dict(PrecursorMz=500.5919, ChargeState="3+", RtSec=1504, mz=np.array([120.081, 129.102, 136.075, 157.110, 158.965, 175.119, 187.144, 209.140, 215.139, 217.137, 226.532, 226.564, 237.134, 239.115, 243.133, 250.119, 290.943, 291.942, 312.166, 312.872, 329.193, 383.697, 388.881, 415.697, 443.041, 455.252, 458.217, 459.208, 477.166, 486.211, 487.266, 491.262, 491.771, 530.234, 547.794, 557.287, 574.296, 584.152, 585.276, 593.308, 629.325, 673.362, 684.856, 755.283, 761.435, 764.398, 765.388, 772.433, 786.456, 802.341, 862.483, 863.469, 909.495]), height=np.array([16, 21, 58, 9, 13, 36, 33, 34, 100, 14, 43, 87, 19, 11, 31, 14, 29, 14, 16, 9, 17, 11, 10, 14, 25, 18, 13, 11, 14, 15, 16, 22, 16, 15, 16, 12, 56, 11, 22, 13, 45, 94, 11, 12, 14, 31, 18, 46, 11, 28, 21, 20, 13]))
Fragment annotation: 175.12 (y1); 329.19 (y3); 487.27 (y5); 574.30 (y6); 673.36 (y7); 772.43 (y8); 909.50 (y9); 455.25 (y9²⁺); 547.79 (y11²⁺); 629.33 (y12²⁺); 243.13 (b2); 157.11 (y1-H2O); 312.17 (y3-NH3); 215.14 (a2); 209.14 (internal HV-CO); 237.13 (internal HV); 486.21 (internal YGQH); 136.08 (imm(Y))
Call: LEYGQHVVSGTPGR [high]
Elemental formula: C65H102N20O21 | Theoretical neutral mass: 1498.7528 Da | Error: +0.7 ppm | Share of listed intensity explained: 49% | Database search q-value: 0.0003 | Precursor neutral mass: 1498.754 Da | Order not fixed by the main ion series: L1-E2, G4-Q5, G10-T11, P12-G13

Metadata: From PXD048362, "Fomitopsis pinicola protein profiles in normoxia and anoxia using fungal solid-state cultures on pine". Source organism: Fomitopsis pinicola. Protease: trypsin. The instrument used was Orbitrap Exploris 480.